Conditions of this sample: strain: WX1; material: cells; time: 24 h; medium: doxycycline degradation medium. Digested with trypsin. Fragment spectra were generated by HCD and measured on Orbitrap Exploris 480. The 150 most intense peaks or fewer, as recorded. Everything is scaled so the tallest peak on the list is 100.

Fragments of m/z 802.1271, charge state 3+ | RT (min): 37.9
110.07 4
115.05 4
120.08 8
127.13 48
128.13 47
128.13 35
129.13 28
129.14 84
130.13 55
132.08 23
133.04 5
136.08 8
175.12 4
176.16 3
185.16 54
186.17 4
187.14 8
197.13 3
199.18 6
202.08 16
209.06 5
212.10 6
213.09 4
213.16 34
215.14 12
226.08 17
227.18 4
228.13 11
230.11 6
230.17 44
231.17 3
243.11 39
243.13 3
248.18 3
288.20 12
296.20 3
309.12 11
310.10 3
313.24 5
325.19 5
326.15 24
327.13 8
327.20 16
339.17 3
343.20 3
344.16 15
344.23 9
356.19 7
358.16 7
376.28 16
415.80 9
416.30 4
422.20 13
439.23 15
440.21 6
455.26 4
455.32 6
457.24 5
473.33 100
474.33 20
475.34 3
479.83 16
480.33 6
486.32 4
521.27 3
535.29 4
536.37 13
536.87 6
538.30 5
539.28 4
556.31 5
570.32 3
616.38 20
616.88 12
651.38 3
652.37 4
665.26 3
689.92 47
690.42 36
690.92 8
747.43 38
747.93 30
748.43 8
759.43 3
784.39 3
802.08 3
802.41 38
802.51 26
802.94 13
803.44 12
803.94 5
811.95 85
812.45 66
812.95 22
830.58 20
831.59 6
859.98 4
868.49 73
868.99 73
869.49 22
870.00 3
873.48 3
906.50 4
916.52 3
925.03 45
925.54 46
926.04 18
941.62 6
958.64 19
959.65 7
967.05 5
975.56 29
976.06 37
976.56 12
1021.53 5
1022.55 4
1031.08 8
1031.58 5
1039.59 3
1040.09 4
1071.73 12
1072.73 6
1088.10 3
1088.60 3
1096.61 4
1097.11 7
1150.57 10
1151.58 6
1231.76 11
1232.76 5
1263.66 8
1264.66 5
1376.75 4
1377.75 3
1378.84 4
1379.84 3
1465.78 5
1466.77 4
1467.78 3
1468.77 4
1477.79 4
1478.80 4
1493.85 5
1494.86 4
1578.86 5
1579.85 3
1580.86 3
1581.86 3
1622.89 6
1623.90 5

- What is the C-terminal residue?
  K (lysine).

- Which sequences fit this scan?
  VLNQTLIEDFC(+57.02)IQK(+229.16)PK(+229.16)
ID confidence: 99%

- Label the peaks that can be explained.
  [(120.08, "imm. F"), (127.13, "tag reporter"), (128.13, "tag reporter"), (128.13, "tag reporter"), (129.13, "tag reporter"), (129.14, "tag reporter"), (130.13, "tag reporter"), (133.04, "imm. C(cam)"), (185.16, "a2"), (186.17, "a2 iso1"), (187.14, "TL-CO internal"), (197.13, "TL-H2O internal"), (199.18, "LI-CO internal"), (212.10, "QT-H2O internal"), (213.16, "b2"), (215.14, "TL internal"), (227.18, "LI internal"), (228.13, "LN internal"), (230.11, "QT internal"), (230.17, "tag ion"), (231.17, "tag ion iso1"), (243.11, "NQ internal"), (243.13, "IE internal"), (325.19, "QTL-H2O internal"), (326.15, "NQT-H2O internal"), (327.20, "b3"), (343.20, "QTL internal"), (344.16, "NQT internal"), (356.19, "LNQ internal"), (358.16, "IED internal"), (376.28, "y1"), (415.80, "y3^2+"), (416.30, "y3^2+ iso1"), (455.26, "b4"), (455.32, "y2-H2O"), (457.24, "LNQT internal"), (473.33, "y2"), (474.33, "y2 iso1"), (479.83, "y4^2+"), (480.33, "y4^2+ iso1"), (486.32, "QK(+229.16) internal"), (536.37, "y5^2+"), (536.87, "y5^2+ iso1"), (538.30, "b5-H2O"), (539.28, "b5-NH3"), (556.31, "b5"), (616.38, "y6^2+"), (616.88, "y6^2+ iso1"), (651.38, "b6-H2O"), (652.37, "b6-NH3"), (689.92, "y7^2+"), (690.42, "y7^2+ iso1"), (690.92, "y7^2+ iso2"), (747.43, "y8^2+"), (747.93, "y8^2+ iso1"), (748.43, "y8^2+ iso2"), (811.95, "y9^2+"), (812.45, "y9^2+ iso1"), (812.95, "y9^2+ iso2"), (830.58, "y3"), (831.59, "y3 iso1"), (859.98, "y10-NH3^2+"), (868.49, "y10^2+"), (868.99, "y10^2+ iso1"), (869.49, "y10^2+ iso2"), (870.00, "y10^2+ iso3"), (916.52, "y11-NH3^2+"), (925.03, "y11^2+"), (925.54, "y11^2+ iso1"), (926.04, "y11^2+ iso2"), (941.62, "y4-NH3"), (958.64, "y4"), (959.65, "y4 iso1"), (967.05, "y12-NH3^2+"), (975.56, "y12^2+"), (976.06, "y12^2+ iso1"), (976.56, "y12^2+ iso2"), (1031.08, "y13-NH3^2+"), (1031.58, "y13-NH3^2+ iso1"), (1039.59, "y13^2+"), (1040.09, "y13^2+ iso1"), (1071.73, "y5"), (1072.73, "y5 iso1"), (1088.10, "y14-NH3^2+"), (1088.60, "y14-NH3^2+ iso1"), (1096.61, "y14^2+"), (1097.11, "y14^2+ iso1"), (1231.76, "y6"), (1232.76, "y6 iso1"), (1493.85, "y8"), (1494.86, "y8 iso1"), (1622.89, "y9"), (1623.90, "y9 iso1")]

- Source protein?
  4-hydroxythreonine-4-phosphate dehydrogenase PdxA (pdxA, A0AAD1DVW7, Chryseobacterium indologenes), residues 190 to 205.

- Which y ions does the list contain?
  y1, y2, y3, y4, y5, y6, y7, y8, y9, y10, y11, y12, y13 and y14.

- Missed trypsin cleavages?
  Missed sites: 0.